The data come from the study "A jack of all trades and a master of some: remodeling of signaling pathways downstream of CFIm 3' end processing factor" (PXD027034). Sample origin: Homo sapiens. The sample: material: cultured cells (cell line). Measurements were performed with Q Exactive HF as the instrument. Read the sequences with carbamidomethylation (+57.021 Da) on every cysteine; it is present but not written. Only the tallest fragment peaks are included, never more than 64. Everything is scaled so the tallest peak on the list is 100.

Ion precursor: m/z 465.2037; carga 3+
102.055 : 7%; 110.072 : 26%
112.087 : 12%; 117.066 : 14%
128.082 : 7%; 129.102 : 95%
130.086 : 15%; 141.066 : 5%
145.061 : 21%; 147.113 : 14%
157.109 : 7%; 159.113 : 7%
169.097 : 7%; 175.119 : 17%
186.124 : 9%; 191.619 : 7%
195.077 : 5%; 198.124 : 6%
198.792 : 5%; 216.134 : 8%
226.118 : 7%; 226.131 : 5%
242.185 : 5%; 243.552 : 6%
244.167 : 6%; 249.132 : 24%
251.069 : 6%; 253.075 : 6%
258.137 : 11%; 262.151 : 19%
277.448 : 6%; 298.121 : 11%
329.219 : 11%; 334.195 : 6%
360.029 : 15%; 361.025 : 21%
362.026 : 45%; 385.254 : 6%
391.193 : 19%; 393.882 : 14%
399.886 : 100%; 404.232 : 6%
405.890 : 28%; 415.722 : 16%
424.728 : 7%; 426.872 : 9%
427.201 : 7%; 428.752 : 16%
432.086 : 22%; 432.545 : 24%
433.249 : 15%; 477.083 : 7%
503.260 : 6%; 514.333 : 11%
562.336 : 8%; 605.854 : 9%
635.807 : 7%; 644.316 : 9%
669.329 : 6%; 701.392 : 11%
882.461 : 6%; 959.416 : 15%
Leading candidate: RRS(ph)DS(ph)LKESR
Estimated confidence: 98%
Formula: C48H90N20O24P2
Calculated monoisotopic mass: 1392.5912 Da
Mass error: -1.4 ppm
Matched intensity: 18%
Source protein: Serine/arginine-rich splicing factor 12 (SRSF12, Q8WXF0)
Location: 132-141
Measured neutral mass: 1392.589 Da
Identified fragments: precursor-H3PO4+++ at 432.545, b4-H3PO4++ at 249.132, y2+ at 262.151, y3+ at 391.193, y1+ at 175.119, imm. R-NH3 at 112.087, b4++ at 298.121, y6-H3PO4+ at 701.392, b3-H3PO4++ at 191.619, b2++ at 157.109, imm. E at 102.055